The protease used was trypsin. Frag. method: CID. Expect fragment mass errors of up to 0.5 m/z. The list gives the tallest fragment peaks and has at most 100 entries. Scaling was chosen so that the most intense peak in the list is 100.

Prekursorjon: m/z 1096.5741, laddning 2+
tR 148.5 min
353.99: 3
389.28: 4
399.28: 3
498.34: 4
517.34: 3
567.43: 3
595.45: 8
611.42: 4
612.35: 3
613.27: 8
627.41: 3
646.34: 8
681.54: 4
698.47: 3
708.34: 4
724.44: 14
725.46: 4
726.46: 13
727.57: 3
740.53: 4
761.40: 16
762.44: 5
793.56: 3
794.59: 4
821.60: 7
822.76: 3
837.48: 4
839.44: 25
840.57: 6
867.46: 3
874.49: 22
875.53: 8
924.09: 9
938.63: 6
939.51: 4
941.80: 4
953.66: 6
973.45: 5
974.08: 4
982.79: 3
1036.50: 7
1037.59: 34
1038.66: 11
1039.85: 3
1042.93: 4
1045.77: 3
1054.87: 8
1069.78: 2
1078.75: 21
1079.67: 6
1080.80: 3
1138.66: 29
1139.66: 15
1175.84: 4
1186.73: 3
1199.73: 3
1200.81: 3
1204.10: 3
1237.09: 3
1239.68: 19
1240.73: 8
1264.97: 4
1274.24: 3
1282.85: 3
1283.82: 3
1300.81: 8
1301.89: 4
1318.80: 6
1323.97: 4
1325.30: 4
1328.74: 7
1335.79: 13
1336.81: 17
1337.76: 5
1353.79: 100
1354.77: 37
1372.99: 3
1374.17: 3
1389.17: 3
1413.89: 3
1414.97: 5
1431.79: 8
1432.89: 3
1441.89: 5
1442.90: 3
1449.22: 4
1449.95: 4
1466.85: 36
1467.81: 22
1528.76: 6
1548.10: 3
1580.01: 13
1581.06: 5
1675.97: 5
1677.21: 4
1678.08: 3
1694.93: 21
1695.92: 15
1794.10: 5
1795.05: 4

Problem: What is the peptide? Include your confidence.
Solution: LDGLVDLINTTYLDEGALEK
Confidence in the match: 0.99

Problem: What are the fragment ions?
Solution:
1353.79 y12
1354.77 y12 iso1
1466.85 y13
1037.59 y9
1138.66 y10
839.44 b8
1467.81 y13 iso1
874.49 y8
1694.93 y15
1239.68 y11
761.40 y7
1139.66 y10 iso1
1695.92 y15 iso1
1580.01 y14
1335.79 y12-H2O
726.46 b7
1038.66 y9 iso1
595.45 b6-H2O
1240.73 y11 iso1
875.53 y8 iso1
1300.81 b12-H2O
646.34 y6
1431.79 b13
821.60 b8-H2O
840.57 b8 iso1
1318.80 b12
953.66 b9
1581.06 y14 iso1
762.44 y7 iso1
1794.10 y16
1675.97 b15
1795.05 y16 iso1
1301.89 b12-H2O iso1
498.34 b5
389.28 y3
822.76 b8-H2O iso1
727.57 b7 iso1
517.34 y5
1432.89 b13 iso1
1413.89 b13-H2O
399.28 b4
698.47 a7